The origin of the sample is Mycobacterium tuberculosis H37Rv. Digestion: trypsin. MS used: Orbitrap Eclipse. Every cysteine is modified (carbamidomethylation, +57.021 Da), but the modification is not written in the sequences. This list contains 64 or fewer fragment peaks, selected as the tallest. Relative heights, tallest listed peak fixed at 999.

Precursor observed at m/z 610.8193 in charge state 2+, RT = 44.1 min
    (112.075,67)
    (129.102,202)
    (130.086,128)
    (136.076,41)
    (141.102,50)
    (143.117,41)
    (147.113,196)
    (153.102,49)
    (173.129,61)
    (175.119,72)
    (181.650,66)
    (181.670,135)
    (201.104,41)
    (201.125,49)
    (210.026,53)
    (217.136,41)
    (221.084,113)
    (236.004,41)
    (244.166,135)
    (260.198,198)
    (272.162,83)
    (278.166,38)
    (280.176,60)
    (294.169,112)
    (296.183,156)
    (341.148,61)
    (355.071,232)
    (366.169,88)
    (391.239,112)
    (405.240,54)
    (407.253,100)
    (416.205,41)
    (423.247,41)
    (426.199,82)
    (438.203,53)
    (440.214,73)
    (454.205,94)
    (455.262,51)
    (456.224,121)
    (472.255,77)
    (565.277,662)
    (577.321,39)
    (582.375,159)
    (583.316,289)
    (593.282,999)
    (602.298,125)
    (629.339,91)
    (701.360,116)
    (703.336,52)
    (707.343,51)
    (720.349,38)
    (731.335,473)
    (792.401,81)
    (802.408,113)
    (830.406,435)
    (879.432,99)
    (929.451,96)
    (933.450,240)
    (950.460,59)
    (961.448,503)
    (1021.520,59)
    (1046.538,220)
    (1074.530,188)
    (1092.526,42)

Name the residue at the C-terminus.
Residue: lysine (K).

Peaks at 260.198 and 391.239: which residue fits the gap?
They sit 131.041 apart, and that matches methionine (M) (residue mass 131.040).

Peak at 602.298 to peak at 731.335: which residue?
Observed difference: 129.037. Matching residue: glutamate (E). Residue mass: 129.043.

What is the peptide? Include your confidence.
RGSTAEEVMLK [99%]

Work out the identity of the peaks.
147.11: y1, 260.20: y2, 391.24: y3, 602.30: b6, 731.34: b7, 366.17: b7²⁺, 830.41: b8, 961.45: b9, 1074.53: b10, 129.10: y1-H2O, 130.09: y1-NH3, 802.41: y7-NH3, 456.22: b5-NH3, 703.34: a7, 933.45: a9, 1046.54: a10
Looks chimeric with: SLAASYGTAPAGR [z=2] - 175.12: y1, 201.13: b2, 272.16: b3, 629.34: y7, 792.40: y8, 879.43: y9